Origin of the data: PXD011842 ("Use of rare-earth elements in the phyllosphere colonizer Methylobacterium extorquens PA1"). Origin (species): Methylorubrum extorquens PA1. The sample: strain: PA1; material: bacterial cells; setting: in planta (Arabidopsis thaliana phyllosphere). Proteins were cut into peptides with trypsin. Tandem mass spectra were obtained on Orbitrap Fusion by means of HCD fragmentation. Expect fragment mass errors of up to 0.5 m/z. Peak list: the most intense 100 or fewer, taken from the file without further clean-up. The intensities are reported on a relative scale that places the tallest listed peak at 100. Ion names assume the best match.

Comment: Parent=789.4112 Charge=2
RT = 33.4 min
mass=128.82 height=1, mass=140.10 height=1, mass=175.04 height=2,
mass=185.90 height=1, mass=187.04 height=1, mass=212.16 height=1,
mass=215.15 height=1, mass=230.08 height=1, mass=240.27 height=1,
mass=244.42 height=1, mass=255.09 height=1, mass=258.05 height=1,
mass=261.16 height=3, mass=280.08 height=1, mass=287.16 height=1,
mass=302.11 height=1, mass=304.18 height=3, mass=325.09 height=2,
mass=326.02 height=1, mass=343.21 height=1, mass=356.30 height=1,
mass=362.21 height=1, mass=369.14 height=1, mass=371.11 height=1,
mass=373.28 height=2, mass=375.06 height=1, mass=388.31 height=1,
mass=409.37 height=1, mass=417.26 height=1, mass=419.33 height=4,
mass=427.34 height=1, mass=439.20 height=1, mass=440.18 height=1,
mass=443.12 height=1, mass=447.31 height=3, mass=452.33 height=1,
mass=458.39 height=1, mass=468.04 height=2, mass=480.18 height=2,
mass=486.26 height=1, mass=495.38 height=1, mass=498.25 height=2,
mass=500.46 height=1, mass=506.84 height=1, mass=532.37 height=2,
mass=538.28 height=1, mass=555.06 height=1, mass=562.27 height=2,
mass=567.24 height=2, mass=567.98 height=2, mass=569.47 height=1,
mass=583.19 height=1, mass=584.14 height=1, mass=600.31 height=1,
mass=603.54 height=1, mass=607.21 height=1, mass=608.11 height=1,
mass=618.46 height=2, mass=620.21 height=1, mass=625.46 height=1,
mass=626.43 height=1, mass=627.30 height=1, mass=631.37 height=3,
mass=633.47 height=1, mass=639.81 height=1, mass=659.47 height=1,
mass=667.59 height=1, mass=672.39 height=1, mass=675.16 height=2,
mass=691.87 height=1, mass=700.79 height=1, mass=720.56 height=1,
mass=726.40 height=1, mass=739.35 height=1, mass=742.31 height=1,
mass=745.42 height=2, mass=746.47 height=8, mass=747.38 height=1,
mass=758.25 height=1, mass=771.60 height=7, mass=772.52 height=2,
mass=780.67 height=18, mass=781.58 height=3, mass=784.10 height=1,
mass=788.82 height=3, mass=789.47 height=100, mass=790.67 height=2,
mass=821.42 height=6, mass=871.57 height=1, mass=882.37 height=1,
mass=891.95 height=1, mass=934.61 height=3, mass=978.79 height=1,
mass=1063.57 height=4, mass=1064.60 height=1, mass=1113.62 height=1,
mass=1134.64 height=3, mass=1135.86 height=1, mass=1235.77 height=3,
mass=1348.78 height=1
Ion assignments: [(175.04, "y(1)"), (212.16, "b(2)-H2O"), (230.08, "b(2)"), (325.09, "b(3)-H2O"), (343.21, "b(3)"), (373.28, "y(3)-NH3"), (427.34, "b(4)-NH3"), (447.31, "y(4)"), (468.04, "y(9)++"), (498.25, "b(5)-NH3"), (532.37, "y(10)++"), (562.27, "y(5)"), (567.98, "y(11)++"), (618.46, "y(12)++"), (626.43, "b(6)-H2O"), (627.30, "b(6)-NH3"), (633.47, "y(6)"), (675.16, "y(13)++"), (739.35, "b(7)-H2O"), (780.67, "precursor-H2O++"), (821.42, "y(8)"), (934.61, "y(9)"), (1063.57, "y(10)"), (1064.60, "y(10) isotope"), (1113.62, "b(11)-H2O"), (1134.64, "y(11)"), (1235.77, "y(12)"), (1348.78, "y(13)")]
Hits:
1. QTLTAEITSADGSKR - 99%
Formula: C64H112N20O26
Mass error: +1.4 ppm
Bond coverage: 10 of 14
Measured neutral mass: 1576.808 Da